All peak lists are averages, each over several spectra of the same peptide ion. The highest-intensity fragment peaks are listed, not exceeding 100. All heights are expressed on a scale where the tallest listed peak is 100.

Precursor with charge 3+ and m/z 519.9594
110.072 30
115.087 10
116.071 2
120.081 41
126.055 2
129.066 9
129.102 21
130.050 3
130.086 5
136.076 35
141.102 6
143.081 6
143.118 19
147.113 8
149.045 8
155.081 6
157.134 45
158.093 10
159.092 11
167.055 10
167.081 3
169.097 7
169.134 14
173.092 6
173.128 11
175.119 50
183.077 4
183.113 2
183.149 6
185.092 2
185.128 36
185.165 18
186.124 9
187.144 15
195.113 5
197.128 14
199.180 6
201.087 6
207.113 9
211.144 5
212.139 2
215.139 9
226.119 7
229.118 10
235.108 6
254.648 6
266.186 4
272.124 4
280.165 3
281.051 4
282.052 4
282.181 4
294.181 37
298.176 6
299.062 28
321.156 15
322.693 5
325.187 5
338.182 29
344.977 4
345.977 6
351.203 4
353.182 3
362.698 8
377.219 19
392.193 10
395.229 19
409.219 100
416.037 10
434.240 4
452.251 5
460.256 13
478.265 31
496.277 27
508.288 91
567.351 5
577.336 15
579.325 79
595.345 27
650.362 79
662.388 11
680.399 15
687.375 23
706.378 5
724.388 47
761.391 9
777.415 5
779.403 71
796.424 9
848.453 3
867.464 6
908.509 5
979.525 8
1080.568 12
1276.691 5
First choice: LAPPVTTVEAAVAYR (99%)
Elemental formula: C71H116N18O21 | Monoisotopic mass: 1556.8562 Da | Intensity explained: 65% | Protein match: Dihydroorotase (pyrC, P05020) | Order not fixed by the main ion series: L1-A2, P4-V5
Identified fragments: 115.087 [int AA-CO], 136.076 [immonium Y], 141.102 [int AP-CO], 143.081 [int AA], 157.134 [a_2], 158.093 [y_1-NH3], 169.097 [int AP], 169.134 [int PV-CO], 173.092 [int EA-CO], 175.119 [y_1], 183.077 [int EA-H2O], 185.128 [b_2], 195.113 [int PP], 197.128 [int PV], 201.087 [int EA], 207.113 [int AY-CO], 229.118 [int VE], 235.108 [int AY], 254.648 [y_4++], 272.124 [int EAA], 280.165 [int PVT-H2O], 282.181 [b_3], 294.181 [int PPV], 298.176 [int PVT], 321.156 [y_2-NH3], 338.182 [y_2], 392.193 [y_3-NH3], 395.229 [int PPVT], 409.219 [y_3], 496.277 [int PPVTT], 508.288 [y_4], 579.325 [y_5], 595.345 [int PPVTTV], 650.362 [y_6], 662.388 [b_7-H2O], 680.399 [b_7], 687.375 [y_13++], 761.391 [y_7-H2O], 779.403 [y_7], 908.509 [b_9], 1080.568 [y_10], 1276.691 [y_12]

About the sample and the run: The sample is from Escherichia coli. Peptide fragmentation: HCD.